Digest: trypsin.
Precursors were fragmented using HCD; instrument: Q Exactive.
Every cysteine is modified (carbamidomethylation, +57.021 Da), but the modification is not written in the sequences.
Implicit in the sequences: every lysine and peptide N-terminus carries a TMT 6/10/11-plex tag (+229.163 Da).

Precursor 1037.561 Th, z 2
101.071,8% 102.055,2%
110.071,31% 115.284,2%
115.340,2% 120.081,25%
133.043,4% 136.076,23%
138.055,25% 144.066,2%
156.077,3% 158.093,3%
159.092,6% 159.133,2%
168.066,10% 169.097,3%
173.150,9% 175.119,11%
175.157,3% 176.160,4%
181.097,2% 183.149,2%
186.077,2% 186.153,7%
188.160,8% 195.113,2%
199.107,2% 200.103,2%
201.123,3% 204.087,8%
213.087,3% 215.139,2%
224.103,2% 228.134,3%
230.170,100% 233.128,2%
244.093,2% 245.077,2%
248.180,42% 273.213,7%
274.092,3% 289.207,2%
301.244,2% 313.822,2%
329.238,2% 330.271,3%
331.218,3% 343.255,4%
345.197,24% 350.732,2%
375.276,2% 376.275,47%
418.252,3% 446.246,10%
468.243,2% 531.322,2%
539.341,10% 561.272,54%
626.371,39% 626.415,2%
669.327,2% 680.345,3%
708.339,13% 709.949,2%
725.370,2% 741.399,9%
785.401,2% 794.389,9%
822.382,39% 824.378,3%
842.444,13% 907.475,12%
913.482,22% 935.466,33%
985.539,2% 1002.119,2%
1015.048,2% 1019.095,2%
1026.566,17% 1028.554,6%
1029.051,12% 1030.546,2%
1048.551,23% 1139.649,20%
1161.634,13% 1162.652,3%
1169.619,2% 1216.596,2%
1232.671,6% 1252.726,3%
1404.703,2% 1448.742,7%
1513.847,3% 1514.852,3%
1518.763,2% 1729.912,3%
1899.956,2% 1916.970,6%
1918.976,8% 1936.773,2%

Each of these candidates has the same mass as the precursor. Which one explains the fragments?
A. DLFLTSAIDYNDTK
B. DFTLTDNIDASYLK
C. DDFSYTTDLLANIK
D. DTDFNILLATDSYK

DTDFNILLATDSYK, option D. Counting the matched b and y ions gives 3 for A, 4 for B, 3 for C and 21 for D.

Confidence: 99%
Peaks accounted for:
230.170 → whole tag
561.272 → b3+
376.275 → y1+
822.382 → b5+
626.371 → y3+
935.466 → b6+
120.081 → Imm-F
345.197 → b1+
136.076 → Imm-Y
1048.551 → b7+
913.482 → y6+
1139.649 → y8+
1026.566 → y7+
708.339 → b4+
1161.634 → b8+
842.444 → y5+
1029.051 → p-NH3++
907.475 → a6+
539.341 → y2+
446.246 → b2+
794.389 → a5+
741.399 → y4+
1448.742 → b11+
1232.671 → b9+
1028.554 → p-H2O++
1514.852 → y11+ iso1
228.134 → int NI
1729.912 → y13+
680.345 → a4+
1252.726 → y9+
1513.847 → y11+
418.252 → a2+
1030.546 → b7-H2O+
1518.763 → b12-NH3+